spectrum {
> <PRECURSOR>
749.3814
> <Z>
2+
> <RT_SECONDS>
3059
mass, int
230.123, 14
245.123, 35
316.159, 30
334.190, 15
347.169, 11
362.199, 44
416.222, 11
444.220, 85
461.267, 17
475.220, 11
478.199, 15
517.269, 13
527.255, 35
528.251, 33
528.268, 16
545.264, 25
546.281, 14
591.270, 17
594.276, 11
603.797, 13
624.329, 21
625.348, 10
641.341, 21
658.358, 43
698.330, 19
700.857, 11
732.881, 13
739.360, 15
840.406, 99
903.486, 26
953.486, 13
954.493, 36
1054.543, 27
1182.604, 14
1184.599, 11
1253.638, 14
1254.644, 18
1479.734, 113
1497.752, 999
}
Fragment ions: 245.123 -> b2, 316.159 -> b3, 347.169 -> int(FAQ), 362.199 -> y4, 444.220 -> b4, 461.267 -> y5, 527.255 -> b5-H2O, 528.251 -> b5-NH3, 545.264 -> b5, 624.329 -> y6, 641.341 -> b6-NH3, 658.358 -> b6, 700.857 -> y13++, 739.360 -> y7, 840.406 -> y8, 953.486 -> y9, 1054.543 -> y10, 1182.604 -> y11, 1253.638 -> y12, 1254.644 -> y12 iso1, 1497.752 -> precursor
Assignment: PFAQTITDYVSAGK
Est. probability: 99%
Modifications: none | Elemental formula: C68H104N16O22 | Calculated monoisotopic mass: 1496.7511 Da | Error: -1.9 ppm | Share of listed intensity explained: 81% | Backbone bonds with an ion: 10 of 13 | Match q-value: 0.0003 | Precursor neutral mass: 1496.748 Da

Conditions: The peptides result from digestion with trypsin.